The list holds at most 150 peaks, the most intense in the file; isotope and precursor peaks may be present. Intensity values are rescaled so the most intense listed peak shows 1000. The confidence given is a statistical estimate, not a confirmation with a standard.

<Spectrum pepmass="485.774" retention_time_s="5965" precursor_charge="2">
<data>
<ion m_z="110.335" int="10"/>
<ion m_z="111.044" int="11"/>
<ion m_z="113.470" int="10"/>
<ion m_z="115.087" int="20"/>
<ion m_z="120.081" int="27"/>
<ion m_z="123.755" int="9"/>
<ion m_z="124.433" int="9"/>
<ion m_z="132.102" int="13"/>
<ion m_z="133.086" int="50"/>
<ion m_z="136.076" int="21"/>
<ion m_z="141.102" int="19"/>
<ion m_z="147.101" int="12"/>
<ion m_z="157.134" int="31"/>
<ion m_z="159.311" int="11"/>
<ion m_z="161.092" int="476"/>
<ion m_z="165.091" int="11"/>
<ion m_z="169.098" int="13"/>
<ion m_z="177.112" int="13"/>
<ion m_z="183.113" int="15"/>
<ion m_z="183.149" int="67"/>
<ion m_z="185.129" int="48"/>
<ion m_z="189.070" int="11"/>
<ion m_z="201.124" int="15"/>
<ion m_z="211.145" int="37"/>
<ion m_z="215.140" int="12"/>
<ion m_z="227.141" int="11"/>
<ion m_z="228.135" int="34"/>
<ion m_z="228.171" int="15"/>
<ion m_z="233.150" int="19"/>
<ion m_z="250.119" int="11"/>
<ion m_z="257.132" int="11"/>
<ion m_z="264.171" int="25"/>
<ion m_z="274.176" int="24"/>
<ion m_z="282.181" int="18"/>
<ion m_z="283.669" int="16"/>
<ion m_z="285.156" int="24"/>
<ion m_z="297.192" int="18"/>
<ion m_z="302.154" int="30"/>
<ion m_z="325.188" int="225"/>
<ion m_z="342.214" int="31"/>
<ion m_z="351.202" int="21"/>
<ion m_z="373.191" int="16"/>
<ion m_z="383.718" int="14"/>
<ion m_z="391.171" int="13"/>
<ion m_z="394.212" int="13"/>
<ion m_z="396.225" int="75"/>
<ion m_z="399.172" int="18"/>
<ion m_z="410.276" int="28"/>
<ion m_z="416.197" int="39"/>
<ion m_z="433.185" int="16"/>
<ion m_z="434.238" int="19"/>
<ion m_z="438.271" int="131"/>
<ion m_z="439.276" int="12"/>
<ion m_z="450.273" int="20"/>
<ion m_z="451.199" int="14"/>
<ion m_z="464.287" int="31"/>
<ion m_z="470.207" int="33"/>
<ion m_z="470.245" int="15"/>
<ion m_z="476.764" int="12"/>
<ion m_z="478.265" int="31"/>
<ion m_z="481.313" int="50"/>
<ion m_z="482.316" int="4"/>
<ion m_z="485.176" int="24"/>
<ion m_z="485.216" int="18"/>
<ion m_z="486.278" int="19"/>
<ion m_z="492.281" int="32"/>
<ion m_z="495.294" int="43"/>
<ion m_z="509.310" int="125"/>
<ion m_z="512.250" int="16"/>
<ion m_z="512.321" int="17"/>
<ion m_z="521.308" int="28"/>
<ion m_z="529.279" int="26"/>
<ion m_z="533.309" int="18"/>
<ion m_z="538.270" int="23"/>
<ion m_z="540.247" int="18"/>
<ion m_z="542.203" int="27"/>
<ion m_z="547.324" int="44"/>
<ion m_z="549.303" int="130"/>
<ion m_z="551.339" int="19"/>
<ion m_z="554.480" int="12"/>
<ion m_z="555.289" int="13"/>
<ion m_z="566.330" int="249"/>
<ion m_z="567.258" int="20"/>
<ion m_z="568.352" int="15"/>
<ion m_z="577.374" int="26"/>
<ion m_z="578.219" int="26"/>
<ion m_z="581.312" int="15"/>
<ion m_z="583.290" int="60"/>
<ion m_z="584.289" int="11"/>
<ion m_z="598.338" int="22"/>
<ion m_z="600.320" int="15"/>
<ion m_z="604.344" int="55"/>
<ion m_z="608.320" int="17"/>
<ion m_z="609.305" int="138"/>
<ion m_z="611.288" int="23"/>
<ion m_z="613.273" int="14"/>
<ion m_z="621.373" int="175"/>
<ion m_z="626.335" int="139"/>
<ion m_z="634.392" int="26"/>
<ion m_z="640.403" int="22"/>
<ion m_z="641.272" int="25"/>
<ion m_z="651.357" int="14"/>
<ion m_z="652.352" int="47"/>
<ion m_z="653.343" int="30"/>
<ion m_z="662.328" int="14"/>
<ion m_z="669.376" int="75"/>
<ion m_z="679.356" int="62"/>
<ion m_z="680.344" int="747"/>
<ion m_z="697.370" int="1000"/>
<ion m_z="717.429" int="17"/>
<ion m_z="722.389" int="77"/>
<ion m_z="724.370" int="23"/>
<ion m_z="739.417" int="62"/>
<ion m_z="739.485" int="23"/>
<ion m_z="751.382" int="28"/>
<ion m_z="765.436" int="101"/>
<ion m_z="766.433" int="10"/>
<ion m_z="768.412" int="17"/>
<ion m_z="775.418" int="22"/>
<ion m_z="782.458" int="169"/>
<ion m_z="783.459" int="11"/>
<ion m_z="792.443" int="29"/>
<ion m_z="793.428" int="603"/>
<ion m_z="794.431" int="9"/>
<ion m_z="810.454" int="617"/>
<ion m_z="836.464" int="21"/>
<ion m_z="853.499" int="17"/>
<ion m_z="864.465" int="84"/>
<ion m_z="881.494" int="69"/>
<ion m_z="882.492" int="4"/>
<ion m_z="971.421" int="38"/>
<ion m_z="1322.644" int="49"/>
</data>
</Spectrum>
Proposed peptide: APLNLGMIAA, very strong
Chemical formula: C43H75N11O12S | Explained intensity: 71% | From protein: U5 small nuclear ribonucleoprotein 200 kDa helicase (SNRNP200, O75643) | Location: 1811-1820 | Taxon: Homo sapiens | Precursor neutral mass: 969.533 Da | Order not fixed by the main ion series: A1-P2
Ions assigned: 141.10 [a_2+], 157.13 [int. IA-CO], 161.09 [y_2+], 169.10 [b_2+], 183.15 [int. PL-CO], 185.13 [int. IA], 189.07 [int. GM], 211.15 [int. PL], 228.14 [int. LN], 264.17 [b_3-H2O+], 274.18 [y_3+], 282.18 [b_3+], 285.16 [int. NLG], 302.15 [int. LGM], 325.19 [int. PLN], 373.19 [int. GMIA], 396.23 [b_4+], 416.20 [int. NLGM], 438.27 [int. PLNL], 439.28 [int. PLNL iso1], 476.76 [p-H2O++], 481.31 [a_5+], 482.32 [a_5+ iso1], 492.28 [b_5-NH3+], 495.29 [int. PLNLG], 509.31 [b_5+], 549.30 [b_6-NH3+], 566.33 [b_6+], 626.34 [int. PLNLGM], 669.38 [a_7+], 679.36 [b_7-H2O+], 680.34 [b_7-NH3+], 697.37 [b_7+], 782.46 [a_8+], 783.46 [a_8+ iso1], 792.44 [b_8-H2O+], 793.43 [b_8-NH3+], 794.43 [b_8-NH3+ iso1], 810.45 [b_8+], 853.50 [a_9+], 864.47 [b_9-NH3+], 881.49 [b_9+], 882.49 [b_9+ iso1]

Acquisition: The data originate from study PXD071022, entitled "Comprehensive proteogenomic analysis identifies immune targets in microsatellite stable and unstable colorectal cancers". organism=Homo sapiens. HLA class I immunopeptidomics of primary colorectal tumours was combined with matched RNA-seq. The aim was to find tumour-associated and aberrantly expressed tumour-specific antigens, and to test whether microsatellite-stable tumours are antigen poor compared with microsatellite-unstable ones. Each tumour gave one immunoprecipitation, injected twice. Sample details: material: primary tumor tissue (colon); clinical group: colorectal adenocarcinoma; extract: HLA class I peptides (W6/32 immunoprecipitation). The peptides under study were measured in the absence of a protease digestion step. Instrument = Orbitrap Ascend.